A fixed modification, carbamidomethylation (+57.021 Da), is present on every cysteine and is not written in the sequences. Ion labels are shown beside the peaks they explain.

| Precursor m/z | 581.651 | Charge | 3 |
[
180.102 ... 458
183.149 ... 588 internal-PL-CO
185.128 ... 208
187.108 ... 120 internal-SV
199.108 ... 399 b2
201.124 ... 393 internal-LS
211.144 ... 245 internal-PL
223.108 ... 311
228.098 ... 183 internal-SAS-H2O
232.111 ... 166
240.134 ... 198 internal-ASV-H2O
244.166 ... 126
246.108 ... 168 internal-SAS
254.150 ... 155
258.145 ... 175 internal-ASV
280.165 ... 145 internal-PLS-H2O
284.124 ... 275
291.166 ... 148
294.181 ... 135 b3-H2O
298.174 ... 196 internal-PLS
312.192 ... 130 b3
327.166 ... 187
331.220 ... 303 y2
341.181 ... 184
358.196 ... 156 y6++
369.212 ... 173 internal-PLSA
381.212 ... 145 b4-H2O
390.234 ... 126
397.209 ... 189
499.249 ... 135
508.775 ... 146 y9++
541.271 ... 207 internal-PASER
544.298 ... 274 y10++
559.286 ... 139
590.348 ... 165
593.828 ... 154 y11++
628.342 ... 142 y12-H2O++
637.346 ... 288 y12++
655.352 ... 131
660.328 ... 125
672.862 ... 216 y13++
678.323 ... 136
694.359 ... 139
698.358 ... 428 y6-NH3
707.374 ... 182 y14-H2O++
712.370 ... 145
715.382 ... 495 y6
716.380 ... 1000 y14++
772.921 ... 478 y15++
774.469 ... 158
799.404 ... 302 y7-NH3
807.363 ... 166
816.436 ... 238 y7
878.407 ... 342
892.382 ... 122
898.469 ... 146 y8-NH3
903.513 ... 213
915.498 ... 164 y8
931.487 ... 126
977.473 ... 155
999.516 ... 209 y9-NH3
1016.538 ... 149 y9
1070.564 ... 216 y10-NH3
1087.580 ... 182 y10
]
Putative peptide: TPLSASVATVTPASERR
Conf.: firm, 99%
Theoretical neutral mass: 1741.9323 Da
Explained intensity: 66%
Cleavages seen: 11 of 16
Protein: Ankyrin repeat protein (LMXM_05_0640, E9AKH0)
Observed mass: 1741.931 Da

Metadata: Organism: Leishmania mexicana MHOM/GT/2001/U1103. The sample: strain: MHOM/GT/2001/U1103 Cas9 T7; material: flagellar skeletons (axonemes) of promastigotes; genotype: parental (Cas9 T7); extract: detergent- and salt-insoluble flagellar skeleton fraction. enzyme=trypsin. Fragment spectra were generated by HCD and measured on Q Exactive.